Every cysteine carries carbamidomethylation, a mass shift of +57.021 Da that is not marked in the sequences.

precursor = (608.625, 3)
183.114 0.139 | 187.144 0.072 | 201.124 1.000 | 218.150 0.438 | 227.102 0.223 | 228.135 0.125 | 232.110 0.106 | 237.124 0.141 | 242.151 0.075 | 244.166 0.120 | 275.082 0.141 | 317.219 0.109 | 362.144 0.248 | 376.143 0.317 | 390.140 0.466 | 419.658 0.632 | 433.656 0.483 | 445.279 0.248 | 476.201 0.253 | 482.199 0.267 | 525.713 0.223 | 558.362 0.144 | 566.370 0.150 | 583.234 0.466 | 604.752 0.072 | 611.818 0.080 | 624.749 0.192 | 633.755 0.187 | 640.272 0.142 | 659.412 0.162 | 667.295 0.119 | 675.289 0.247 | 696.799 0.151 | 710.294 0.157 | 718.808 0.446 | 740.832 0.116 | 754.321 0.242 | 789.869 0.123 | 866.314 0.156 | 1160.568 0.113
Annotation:
y2 218.150
y3 317.219
y5 445.279
y6 558.362
y7 659.412
b7 866.314
y15-NH3^2 789.869
a2 201.124
internal GAV 228.135
internal LGA 242.151
ID: DLNCVPEIADTLGAVAK, carrying a potassium ion in place of a proton (+37.956 Da) at an undetermined site (toss-up, 40%); or another sequence or form (toss-up, 60%)

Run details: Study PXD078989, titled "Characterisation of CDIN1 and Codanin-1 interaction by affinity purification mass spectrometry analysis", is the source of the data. Origin (species): Homo sapiens. Conditions of this sample: strain: HUDEP-2. Protease: trypsin. Instrument used: Q Exactive. Fragmentation used: HCD.